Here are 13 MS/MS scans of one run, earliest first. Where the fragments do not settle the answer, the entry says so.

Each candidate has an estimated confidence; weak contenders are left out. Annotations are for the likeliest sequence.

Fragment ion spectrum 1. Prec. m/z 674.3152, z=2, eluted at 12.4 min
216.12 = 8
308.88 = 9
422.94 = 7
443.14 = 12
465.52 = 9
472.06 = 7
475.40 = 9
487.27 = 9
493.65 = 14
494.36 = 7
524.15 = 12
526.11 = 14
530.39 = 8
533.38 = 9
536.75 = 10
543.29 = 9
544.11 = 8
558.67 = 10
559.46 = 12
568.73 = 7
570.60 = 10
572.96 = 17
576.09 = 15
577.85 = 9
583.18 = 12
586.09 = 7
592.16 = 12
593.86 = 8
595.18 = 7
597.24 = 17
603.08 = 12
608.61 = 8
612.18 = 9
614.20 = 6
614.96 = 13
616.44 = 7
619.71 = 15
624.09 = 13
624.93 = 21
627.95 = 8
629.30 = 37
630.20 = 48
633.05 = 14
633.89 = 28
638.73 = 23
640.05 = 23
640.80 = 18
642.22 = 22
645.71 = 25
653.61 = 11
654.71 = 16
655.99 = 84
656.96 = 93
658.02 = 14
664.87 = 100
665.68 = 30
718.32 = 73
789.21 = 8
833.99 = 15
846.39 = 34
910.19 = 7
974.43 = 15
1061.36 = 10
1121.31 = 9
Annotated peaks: {"y7": 718.32, "y8": 789.21, "y9": 846.39, "y10": 974.43, "y11": 1061.36, "b2": 216.12, "b6": 559.46, "b7": 630.20, "b7-H2O": 612.18, "precursor-H2O++": 664.87}
Candidate: SQASQGAPSSSNAR
Match confidence: 0.85

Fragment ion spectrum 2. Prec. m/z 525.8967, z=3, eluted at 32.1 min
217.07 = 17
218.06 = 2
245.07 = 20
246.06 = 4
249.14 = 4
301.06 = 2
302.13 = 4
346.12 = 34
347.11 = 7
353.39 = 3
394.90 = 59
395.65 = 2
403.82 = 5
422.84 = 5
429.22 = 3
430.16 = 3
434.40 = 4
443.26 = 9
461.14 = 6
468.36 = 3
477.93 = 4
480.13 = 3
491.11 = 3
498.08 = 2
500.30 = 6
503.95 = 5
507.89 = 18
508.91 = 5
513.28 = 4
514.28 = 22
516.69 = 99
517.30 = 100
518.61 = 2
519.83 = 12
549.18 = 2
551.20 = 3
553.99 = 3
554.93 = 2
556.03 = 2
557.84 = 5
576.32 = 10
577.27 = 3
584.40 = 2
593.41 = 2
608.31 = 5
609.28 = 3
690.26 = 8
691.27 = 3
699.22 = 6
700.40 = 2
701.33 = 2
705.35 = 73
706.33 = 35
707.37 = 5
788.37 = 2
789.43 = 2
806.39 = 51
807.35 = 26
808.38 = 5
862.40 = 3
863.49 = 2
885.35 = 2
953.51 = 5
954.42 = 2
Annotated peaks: {"y4": 461.14, "y5": 576.32, "y6": 690.26, "y6++": 346.12, "b6": 699.22, "b7": 885.35, "b7++ or y4-H2O": 443.26, "precursor-H2O+++": 519.83, "y5 iso1": 577.27, "y6 iso1": 691.27, "b6 iso1": 700.40}
Candidate: HQFDGNWNDANTR with an M+1 precursor
Match confidence: 0.98

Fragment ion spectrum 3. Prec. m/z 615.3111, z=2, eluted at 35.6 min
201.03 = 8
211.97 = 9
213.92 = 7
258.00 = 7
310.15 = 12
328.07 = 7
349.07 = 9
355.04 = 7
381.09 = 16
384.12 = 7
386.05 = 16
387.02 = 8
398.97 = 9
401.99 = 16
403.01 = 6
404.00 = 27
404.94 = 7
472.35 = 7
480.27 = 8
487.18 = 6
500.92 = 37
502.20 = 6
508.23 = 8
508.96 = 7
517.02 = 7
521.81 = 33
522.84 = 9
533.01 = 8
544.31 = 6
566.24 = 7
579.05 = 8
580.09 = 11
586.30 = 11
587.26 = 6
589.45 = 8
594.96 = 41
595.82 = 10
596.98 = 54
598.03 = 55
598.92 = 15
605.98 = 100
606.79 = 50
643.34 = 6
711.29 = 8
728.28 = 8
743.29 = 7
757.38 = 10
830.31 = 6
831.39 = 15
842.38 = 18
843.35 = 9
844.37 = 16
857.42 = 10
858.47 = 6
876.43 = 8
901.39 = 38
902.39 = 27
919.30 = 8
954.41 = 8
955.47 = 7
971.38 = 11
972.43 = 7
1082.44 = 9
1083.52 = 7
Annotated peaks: {"y5": 586.30, "y7": 757.38, "y8": 844.37, "y9": 901.39, "y10++": 500.92, "b3": 328.07, "b7": 643.34, "b10": 954.41, "b11": 1082.44, "y2-NH3": 258.00, "b3-H2O": 310.15, "a2": 201.03, "precursor-H2O++": 605.98, "y9 iso1": 902.39, "b11 iso1": 1083.52}
Candidate: DLVGSGNPVDQK with an M+1 precursor
Match confidence: 0.99

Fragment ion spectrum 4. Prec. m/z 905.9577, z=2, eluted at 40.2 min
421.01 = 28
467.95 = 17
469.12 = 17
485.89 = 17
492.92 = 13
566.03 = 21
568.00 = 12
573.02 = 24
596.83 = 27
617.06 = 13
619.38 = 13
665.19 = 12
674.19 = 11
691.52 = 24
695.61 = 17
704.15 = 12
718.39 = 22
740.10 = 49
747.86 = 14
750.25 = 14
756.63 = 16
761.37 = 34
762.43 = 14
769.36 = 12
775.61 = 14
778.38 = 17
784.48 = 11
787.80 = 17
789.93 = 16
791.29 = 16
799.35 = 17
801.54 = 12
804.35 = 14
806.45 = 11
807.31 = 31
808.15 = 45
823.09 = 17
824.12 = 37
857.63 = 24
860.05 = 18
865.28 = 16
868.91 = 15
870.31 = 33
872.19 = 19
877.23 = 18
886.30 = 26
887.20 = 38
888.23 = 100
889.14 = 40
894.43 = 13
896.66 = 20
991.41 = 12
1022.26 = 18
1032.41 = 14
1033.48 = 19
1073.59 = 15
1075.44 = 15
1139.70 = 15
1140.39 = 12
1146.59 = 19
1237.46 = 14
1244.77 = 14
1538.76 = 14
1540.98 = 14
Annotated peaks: {"y6": 761.37, "y9": 1032.41, "y11": 1244.77, "y12++": 691.52, "y13++": 740.10, "b6": 665.19, "b7": 778.38, "precursor-H2O++": 896.66, "y6 iso1": 762.43}
Candidate: MLSPHVLGVDHYNTAR with an M+1 precursor
Match confidence: 0.55

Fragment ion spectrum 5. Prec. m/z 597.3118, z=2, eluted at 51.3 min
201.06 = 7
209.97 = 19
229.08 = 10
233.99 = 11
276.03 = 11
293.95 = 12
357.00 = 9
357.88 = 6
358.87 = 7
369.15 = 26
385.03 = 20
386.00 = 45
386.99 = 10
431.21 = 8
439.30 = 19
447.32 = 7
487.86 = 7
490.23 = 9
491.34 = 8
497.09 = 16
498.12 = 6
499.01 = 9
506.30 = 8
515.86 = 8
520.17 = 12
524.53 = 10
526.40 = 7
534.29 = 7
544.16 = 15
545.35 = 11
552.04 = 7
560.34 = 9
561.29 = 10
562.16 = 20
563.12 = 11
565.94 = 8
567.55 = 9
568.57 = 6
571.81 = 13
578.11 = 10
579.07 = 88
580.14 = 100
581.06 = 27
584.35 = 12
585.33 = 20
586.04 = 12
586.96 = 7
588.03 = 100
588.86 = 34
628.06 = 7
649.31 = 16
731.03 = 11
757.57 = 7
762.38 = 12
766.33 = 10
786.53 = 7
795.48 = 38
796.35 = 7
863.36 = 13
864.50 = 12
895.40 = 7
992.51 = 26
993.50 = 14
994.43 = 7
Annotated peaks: {"y2": 276.03, "y4": 520.17, "y5": 649.31, "y6": 762.38, "y7": 863.36, "y8": 992.51, "b2": 201.06, "b4": 431.21, "b5": 544.16, "y8-H2O++": 487.86, "b5-H2O": 526.40, "precursor-H2O++": 588.03, "y8 iso1": 993.50}
Candidate: LSETLEMLEK with an M+1 precursor
Match confidence: 0.99

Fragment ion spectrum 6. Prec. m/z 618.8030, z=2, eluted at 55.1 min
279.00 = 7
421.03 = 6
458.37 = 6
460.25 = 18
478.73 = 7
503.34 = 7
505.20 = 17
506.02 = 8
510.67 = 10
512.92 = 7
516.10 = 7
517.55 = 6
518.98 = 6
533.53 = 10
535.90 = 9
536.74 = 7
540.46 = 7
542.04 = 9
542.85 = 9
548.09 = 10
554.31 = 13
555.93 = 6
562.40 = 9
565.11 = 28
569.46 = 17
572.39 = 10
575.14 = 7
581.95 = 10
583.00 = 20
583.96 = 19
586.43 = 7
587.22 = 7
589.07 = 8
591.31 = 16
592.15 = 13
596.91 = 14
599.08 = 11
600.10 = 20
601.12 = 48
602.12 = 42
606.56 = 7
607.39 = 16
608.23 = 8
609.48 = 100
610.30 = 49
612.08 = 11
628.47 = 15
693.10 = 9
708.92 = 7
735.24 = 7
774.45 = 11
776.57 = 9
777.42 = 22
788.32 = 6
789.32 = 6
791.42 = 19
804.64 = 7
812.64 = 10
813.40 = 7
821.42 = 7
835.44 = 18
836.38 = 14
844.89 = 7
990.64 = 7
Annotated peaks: {"y4": 460.25, "y5": 607.39, "y7": 835.44, "y10++": 583.00, "b5": 516.10, "b9": 990.64, "precursor-H2O++": 609.48, "y5 iso1": 608.23}
Candidate: ADDVDLM(ox)TIAR with an M+1 precursor
Match confidence: 0.99

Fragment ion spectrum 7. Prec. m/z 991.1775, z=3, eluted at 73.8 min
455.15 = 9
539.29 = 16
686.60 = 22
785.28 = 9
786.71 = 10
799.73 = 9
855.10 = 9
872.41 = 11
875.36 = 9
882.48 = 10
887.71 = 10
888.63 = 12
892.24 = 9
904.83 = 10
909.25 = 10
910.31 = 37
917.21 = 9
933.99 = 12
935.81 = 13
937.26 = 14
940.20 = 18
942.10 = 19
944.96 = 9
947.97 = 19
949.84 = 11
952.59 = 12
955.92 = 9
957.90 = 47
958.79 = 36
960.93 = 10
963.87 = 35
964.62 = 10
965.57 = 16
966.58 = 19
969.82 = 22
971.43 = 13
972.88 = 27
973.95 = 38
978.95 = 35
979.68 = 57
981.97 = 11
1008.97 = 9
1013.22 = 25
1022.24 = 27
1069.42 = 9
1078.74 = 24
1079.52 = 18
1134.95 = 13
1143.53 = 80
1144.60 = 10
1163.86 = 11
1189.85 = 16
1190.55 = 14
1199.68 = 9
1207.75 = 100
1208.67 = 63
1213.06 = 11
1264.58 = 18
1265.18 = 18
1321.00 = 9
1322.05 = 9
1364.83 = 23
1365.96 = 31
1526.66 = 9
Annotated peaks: {"y14++": 786.71, "y17++": 957.90, "y18++": 1022.24, "y19++": 1078.74, "y20++": 1143.53, "y21++": 1207.75, "y22++": 1264.58, "y24++": 1364.83, "y24+++": 910.31, "y25+++": 947.97, "b17++": 965.57, "b21++": 1163.86, "b5-H2O": 539.29}
Candidate: ELSNLEELQTLETVESNPDLAEQLKK with an M+1 precursor
Match confidence: 0.90

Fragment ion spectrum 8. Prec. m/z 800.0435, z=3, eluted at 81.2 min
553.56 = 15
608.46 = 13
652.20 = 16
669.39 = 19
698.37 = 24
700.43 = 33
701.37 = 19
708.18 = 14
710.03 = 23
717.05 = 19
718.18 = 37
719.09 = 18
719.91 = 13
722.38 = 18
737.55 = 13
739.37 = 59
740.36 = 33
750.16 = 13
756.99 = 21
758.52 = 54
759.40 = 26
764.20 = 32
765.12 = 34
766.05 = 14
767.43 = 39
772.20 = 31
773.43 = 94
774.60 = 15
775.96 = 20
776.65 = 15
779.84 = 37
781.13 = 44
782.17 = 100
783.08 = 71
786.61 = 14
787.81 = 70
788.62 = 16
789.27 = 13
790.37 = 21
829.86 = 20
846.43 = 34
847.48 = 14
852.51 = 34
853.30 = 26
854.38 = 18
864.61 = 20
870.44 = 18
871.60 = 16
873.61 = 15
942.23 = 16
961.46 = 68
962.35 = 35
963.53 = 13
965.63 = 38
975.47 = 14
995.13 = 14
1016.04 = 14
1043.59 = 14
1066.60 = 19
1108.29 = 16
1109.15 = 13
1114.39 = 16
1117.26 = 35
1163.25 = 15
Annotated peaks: {"y6": 652.20, "y7": 739.37, "y8": 852.51, "y9": 965.63, "b7": 846.43, "b8": 961.46, "b13++": 717.05, "b14++": 773.43, "b15++": 829.86, "b16++": 873.61, "y7-NH3": 722.38, "b16-H2O++": 864.61, "b21-H2O++": 1117.26, "y7 iso1": 740.36, "b7 iso1": 847.48, "b8 iso1": 962.35}
Candidate: VC(cam)C(cam)LSILDPGDSDIISTTTTTQ with an M+1 precursor
Match confidence: 0.90

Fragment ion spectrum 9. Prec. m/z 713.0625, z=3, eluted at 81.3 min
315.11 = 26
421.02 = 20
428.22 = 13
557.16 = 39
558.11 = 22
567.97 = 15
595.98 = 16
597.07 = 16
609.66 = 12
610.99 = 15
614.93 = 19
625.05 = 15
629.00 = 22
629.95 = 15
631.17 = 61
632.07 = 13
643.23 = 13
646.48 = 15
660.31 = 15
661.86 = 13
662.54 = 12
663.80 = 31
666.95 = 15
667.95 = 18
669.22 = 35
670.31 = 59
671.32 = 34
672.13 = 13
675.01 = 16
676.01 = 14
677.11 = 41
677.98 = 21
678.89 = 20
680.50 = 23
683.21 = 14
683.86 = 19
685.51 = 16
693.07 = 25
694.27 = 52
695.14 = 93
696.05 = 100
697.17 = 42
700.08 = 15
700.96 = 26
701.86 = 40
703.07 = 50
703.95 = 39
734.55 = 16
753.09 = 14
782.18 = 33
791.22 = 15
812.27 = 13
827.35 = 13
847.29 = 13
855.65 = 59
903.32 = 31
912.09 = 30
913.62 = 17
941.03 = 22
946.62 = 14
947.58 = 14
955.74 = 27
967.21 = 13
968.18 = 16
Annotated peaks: {"y4": 428.22, "y5": 557.16, "y6": 670.31, "y18++": 955.74, "b6": 643.23, "b14++": 734.55, "b16++": 855.65, "y3 or b3": 315.11, "y17++ or b17++": 912.09, "y6 iso1": 671.32}
Candidate: LNSAEKPGDLLESLLELPAK
Match confidence: 0.98

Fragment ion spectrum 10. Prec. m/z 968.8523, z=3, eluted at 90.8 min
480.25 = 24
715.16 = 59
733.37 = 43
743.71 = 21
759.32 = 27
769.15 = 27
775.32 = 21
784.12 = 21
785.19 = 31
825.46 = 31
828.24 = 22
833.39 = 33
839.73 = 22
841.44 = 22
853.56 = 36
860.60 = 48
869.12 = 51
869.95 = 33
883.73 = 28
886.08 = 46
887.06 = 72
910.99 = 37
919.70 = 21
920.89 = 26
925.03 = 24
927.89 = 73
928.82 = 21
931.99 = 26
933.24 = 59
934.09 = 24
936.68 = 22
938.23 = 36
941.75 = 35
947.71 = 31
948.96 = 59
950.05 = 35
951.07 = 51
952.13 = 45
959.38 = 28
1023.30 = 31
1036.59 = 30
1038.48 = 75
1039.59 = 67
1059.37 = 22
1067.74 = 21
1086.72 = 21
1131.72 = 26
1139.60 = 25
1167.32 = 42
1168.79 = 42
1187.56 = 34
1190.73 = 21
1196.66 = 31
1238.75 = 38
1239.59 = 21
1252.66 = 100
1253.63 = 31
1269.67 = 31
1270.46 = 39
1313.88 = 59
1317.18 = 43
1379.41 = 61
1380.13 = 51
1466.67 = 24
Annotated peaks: {"y7": 715.16, "y8": 828.24, "y10": 1038.48, "y11": 1167.32, "y12": 1238.75, "y15++": 769.15, "y18++": 947.71, "b14++": 733.37, "b16++": 833.39, "b17++": 869.12, "b18++": 933.24, "b24++": 1252.66, "b27++": 1379.41, "y12 iso1": 1239.59}
Candidate: MVLAASGLEHDELVSIAEPLLSDLPGVK with an M+1 precursor
Match confidence: 0.90

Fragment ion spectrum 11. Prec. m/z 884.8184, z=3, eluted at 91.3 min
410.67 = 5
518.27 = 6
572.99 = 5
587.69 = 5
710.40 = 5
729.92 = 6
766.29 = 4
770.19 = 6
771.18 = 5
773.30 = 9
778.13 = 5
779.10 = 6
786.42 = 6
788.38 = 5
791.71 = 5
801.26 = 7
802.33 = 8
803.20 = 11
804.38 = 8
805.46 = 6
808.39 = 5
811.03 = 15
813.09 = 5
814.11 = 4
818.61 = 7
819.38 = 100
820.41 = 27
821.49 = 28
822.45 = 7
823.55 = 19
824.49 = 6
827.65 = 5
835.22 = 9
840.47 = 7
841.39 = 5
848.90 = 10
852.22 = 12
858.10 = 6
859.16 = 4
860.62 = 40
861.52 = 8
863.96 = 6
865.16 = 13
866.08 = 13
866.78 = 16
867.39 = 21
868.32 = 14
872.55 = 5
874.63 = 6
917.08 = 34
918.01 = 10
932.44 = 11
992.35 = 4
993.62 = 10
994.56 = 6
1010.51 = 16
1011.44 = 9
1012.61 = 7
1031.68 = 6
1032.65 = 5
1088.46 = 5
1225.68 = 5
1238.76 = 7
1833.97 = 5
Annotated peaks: {"y5": 518.27, "y8": 819.38, "y9": 932.44, "y10": 1031.68, "y11": 1088.46, "y16++": 821.49, "b8": 840.47, "b10": 1010.51, "b16++": 811.03, "b17++": 860.62, "b18++": 917.08, "b7-NH3": 710.40, "b8-NH3": 823.55, "y15++ or b15-H2O++": 773.30, "y8 iso1": 820.41, "b8-NH3 iso1": 824.49, "b10 iso1": 1011.44, "y10 iso1": 1032.65}
Candidate: ISTPEAQLGLPELTLGVIPGFGGTQR with an M+1 precursor
Match confidence: 0.90

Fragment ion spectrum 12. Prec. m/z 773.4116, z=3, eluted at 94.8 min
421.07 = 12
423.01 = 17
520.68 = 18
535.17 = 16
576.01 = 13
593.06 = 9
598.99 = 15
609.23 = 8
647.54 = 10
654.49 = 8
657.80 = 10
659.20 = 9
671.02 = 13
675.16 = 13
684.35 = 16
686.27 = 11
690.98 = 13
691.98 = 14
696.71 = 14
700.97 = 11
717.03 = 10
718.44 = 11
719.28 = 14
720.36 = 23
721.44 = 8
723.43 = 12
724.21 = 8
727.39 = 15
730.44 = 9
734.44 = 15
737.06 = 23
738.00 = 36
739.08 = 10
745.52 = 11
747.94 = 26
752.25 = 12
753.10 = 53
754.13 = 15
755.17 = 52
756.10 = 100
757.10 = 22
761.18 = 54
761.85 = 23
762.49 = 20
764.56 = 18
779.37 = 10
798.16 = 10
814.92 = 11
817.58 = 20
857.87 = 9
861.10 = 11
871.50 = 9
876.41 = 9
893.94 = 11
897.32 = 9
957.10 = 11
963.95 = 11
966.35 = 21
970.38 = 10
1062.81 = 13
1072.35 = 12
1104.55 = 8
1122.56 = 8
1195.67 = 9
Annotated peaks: {"y4": 535.17, "y11": 1195.67, "y15++": 817.58, "y16++": 861.10, "y18++": 966.35, "b7": 684.35, "b11": 1122.56, "b21++": 1072.35, "b16++ or y14++": 761.18, "y6-H2O or b8-H2O": 779.37}
Candidate: ASDLPLSILIVGVGNADFTQMR with an M+1 precursor
Match confidence: 0.30
Close rivals: GGELVQIRIRC(cam)GNQSEVFVR with an M+1 precursor (0.05)
More than one sequence is compatible with the scan.

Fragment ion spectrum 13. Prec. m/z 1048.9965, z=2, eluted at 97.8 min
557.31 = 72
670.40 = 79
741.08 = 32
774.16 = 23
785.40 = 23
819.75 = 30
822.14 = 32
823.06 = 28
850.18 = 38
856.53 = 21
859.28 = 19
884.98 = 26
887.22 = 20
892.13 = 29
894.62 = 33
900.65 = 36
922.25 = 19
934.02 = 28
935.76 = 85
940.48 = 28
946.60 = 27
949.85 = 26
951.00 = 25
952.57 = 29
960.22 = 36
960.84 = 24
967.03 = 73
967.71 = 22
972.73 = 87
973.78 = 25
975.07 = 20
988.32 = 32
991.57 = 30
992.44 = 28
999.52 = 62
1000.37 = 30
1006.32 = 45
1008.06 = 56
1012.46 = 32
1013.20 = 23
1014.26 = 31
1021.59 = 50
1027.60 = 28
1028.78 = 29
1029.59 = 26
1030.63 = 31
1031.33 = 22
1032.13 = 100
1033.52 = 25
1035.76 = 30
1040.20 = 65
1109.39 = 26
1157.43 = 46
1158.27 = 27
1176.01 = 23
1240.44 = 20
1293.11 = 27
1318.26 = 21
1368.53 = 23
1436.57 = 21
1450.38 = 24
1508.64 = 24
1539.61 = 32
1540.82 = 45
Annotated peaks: {"y5": 557.31, "y6": 670.40, "y7": 785.40, "y8": 856.53, "y11": 1157.43, "b10": 1109.39, "b11": 1240.44, "b14": 1539.61, "b7-H2O": 774.16, "y11 iso1": 1158.27}
Candidate: ETMDMLAFLGMADLPGVER with an M+1 precursor
Match confidence: 0.70

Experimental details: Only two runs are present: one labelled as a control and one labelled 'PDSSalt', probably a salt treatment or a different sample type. The digesting enzyme was trypsin. The spectra were recorded with CID fragmentation. MS2 resolution: low (0.5 m/z tolerance).